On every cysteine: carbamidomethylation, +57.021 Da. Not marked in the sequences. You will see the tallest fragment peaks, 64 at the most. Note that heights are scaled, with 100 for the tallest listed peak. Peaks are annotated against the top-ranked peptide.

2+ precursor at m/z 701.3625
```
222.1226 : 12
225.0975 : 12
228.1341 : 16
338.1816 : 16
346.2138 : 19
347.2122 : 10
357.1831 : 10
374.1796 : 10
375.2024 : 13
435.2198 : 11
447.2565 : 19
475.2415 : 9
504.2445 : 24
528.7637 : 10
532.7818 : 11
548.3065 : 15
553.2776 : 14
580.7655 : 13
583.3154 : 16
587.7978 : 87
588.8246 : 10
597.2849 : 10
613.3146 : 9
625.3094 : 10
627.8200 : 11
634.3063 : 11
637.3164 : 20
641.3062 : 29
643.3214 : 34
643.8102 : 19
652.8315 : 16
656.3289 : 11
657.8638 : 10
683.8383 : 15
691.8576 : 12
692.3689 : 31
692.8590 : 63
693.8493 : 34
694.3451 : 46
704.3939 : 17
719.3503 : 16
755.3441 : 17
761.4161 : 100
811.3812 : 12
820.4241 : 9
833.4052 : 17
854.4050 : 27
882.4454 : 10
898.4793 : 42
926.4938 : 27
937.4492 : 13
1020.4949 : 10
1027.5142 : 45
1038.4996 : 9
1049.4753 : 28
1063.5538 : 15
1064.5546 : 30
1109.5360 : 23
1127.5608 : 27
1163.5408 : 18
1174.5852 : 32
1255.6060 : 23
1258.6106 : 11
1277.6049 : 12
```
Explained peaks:
* 346.2138 = y3
* 447.2565 = y4
* 548.3065 = y5
* 704.3939 = y7
* 761.4161 = y8
* 898.4793 = y9
* 1027.5142 = y10
* 1174.5852 = y11
* 587.7978 = y11++
* 228.1341 = b2
* 375.2024 = b3
* 504.2445 = b4
* 641.3062 = b5
* 755.3441 = b7
* 854.4050 = b8
* 528.7637 = b10++
* 1127.5608 = b11
* 1255.6060 = b12
* 643.3214 = y12-NH3++
* 937.4492 = b9-H2O
* 1038.4996 = b10-H2O
* 1109.5360 = b11-H2O
* 347.2122 = a3
Possible peptides:
* VQFEHGGVTTAQK (confidence 0.99)
Chemical formula: C61H96N18O20
Calculated mass: 1400.7048 Da
Error: +4.0 ppm
Cleavages seen: 11 of 12
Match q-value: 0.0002
Measured neutral mass: 1400.710 Da

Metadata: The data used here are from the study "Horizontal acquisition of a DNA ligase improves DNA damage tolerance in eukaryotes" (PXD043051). The material is from Adineta vaga. Recorded for this sample: material: whole animal soluble protein extract. The proteins were cleaved with trypsin. Spectra were acquired on timsTOF Pro.